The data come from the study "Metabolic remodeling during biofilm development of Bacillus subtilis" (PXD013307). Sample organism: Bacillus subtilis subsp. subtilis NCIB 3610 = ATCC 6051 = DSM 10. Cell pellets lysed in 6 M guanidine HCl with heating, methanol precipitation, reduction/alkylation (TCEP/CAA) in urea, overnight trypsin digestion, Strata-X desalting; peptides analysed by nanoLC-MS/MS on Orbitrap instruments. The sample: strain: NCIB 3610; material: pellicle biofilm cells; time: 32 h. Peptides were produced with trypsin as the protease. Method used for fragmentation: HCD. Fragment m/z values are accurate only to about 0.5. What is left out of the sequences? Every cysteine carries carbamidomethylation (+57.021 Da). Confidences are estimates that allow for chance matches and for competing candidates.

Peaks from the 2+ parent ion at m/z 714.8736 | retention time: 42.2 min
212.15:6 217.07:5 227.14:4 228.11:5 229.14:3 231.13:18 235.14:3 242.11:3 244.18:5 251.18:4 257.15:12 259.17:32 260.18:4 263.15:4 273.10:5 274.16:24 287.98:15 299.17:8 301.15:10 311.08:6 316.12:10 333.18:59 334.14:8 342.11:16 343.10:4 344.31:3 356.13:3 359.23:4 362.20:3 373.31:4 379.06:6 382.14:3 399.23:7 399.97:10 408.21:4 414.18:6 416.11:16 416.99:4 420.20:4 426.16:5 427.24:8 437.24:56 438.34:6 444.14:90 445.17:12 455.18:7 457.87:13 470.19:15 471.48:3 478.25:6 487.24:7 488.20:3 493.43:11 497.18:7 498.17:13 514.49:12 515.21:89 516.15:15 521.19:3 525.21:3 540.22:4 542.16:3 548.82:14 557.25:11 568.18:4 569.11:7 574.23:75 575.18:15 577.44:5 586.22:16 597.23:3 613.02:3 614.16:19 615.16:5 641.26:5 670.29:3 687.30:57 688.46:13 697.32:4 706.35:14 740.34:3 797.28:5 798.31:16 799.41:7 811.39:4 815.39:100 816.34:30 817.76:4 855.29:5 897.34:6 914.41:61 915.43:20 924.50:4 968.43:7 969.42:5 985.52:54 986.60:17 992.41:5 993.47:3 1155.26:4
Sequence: (-17.03)-QFGQAVQLHYVR [99%]
Modifications: cyclisation to pyroglutamate on the N-terminus
Elemental formula: C66H97N19O17
Calculated mass: 1427.7310 Da
Precursor error: +1.2 ppm
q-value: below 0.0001
From protein: Uncharacterized protein YwjB (ywjB, P45862)
Position in protein: 162-173
Organism: Bacillus subtilis
Observed mass: 1427.733 Da
Interpreted peaks: 274.16 [y2+]; 437.24 [y3+]; 574.23 [y4+]; 687.30 [y5+]; 815.39 [y6+]; 408.21 [y6++]; 914.41 [y7+]; 457.87 [y7++]; 985.52 [y8+]; 493.43 [y8++]; 259.17 [b2+]; 316.12 [b3+]; 444.14 [b4+]; 515.21 [b5+]; 614.16 [b6+]; 855.29 [b8+]; 992.41 [b9+]; 257.15 [y2-NH3+]; 420.20 [y3-NH3+]; 670.29 [y5-NH3+]; 798.31 [y6-NH3+]; 242.11 [b2-NH3+]; 426.16 [b4-H2O+]; 427.24 [b4-NH3+]; 497.18 [b5-H2O+]; 498.17 [b5-NH3+]; 597.23 [b6-NH3+]; 231.13 [a2+]; 287.98 [a3+]; 416.11 [a4+]; 487.24 [a5+]; 557.25 [y4-NH3+ or y9++]; 586.22 [a6+ or y10++]; 438.34 [y3+ 13C]; 445.17 [b4+ 13C]; 516.15 [b5+ 13C]; 575.18 [y4+ 13C]; 615.16 [b6+ 13C]; 688.46 [y5+ 13C]; 799.41 [y6-NH3+ 13C]; 816.34 [y6+ 13C]; 915.43 [y7+ 13C]; 986.60 [y8+ 13C]; 993.47 [b9+ 13C]